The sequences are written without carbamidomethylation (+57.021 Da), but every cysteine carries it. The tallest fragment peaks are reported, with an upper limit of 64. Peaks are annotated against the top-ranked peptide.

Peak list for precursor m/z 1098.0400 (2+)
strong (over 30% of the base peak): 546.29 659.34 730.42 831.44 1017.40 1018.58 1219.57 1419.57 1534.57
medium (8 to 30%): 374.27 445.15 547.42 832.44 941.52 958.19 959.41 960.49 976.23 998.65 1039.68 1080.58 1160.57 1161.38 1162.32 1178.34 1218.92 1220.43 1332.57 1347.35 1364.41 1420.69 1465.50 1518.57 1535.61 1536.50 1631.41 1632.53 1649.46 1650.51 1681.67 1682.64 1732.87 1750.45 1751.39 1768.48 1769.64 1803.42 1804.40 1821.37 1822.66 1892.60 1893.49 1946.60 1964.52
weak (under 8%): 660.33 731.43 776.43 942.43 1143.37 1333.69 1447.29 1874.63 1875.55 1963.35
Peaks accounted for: 1017.40 = y11, 1219.57 = y12, 831.44 = y9, 546.29 = y6, 659.34 = y7, 1419.57 = y14, 1534.57 = y15, 1018.58 = y11 isotope, 730.42 = y8, 1220.43 = y12 isotope, 1649.46 = b15, 1535.61 = y15 isotope, 1332.57 = y13, 1364.41 = b12, 1178.34 = b10, 1420.69 = y14 isotope, 374.27 = y4, 960.49 = y10, 445.15 = y5, 1650.51 = b15 isotope, 998.65 = y19++, 1682.64 = y16 isotope, 1681.67 = y16, 976.23 = b9, 832.44 = y9 isotope, 1892.60 = b18, 1518.57 = b14-H2O, 959.41 = b9-NH3, 1160.57 = b10-H2O, 1347.35 = b12-NH3, 1893.49 = b18 isotope, 547.42 = y6 isotope, 1465.50 = b13, 1732.87 = b16-H2O, 958.19 = b9-H2O, 660.33 = y7 isotope, 1333.69 = y13 isotope, 1875.55 = b18-H2O isotope, 731.43 = y8 isotope, 776.43 = b7, 1874.63 = b18-H2O
Top candidate: AQINSFDSLW[+15.9949]GETALTAAAGR 90%
Formula: C95H147N27O33 | Mass error: -0.0 ppm | Order not shown by the fragments: A1-Q2, I3-S5, A19-R21

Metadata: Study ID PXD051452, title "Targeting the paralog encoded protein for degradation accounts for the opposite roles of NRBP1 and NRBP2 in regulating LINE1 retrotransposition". The sample originates from Homo sapiens. The sample: strain: MCF-7; material: cells; extract: immunoprecipitate, in-gel trypsin digest. The proteins were cleaved with trypsin. Fragment m/z values are accurate only to about 0.5.